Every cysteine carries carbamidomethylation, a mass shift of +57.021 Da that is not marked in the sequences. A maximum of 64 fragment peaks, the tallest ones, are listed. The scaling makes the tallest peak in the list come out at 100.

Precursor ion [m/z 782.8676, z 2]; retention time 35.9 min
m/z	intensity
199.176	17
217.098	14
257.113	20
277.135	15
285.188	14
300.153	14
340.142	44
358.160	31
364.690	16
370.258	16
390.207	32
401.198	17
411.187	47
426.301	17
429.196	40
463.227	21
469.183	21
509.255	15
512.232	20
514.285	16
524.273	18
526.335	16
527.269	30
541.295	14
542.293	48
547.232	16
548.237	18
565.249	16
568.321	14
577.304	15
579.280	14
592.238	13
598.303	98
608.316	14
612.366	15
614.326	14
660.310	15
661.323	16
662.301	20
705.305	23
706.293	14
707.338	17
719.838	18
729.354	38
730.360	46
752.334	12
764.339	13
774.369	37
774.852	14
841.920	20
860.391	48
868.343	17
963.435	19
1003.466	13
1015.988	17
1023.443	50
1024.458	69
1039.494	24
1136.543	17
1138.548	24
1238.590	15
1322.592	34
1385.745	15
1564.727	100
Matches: {"EIN[Deamidated]AIYMMAHSGAR": "confident"}
Mods: deamidation on N3
Theoretical neutral mass: 1563.7174 Da
Mass error: +2.1 ppm
Explained intensity: 47%
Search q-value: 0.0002
Organism: Caulobacter vibrioides
Ion assignments:
y4	390.207
y5	527.269
y6	598.303
y7	729.354
y8	860.391
y9	1023.443
y9 2+	512.232
y10	1136.543
y12	1322.592
b3	358.160
b4	429.196
b5	542.293
y5-H2O	509.255
b4-H2O	411.187
b5-H2O	524.273
a5	514.285
precursor	1564.727
internal IN[Deamidated]A	300.153
internal MAH	340.142

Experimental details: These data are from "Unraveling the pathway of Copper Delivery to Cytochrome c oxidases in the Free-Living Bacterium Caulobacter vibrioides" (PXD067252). This sample is of Caulobacter vibrioides NA1000 origin. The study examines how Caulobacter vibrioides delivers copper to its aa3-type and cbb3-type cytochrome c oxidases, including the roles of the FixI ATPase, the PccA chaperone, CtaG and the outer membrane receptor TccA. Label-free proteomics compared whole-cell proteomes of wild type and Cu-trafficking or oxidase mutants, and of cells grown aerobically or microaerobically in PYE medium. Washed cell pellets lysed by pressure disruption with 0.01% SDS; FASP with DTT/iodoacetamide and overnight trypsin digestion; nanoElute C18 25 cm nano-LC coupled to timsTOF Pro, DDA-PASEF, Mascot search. Recorded for this sample: strain: NA1000; material: whole cells. Digestion protease: trypsin. For these measurements the instrument was timsTOF Pro.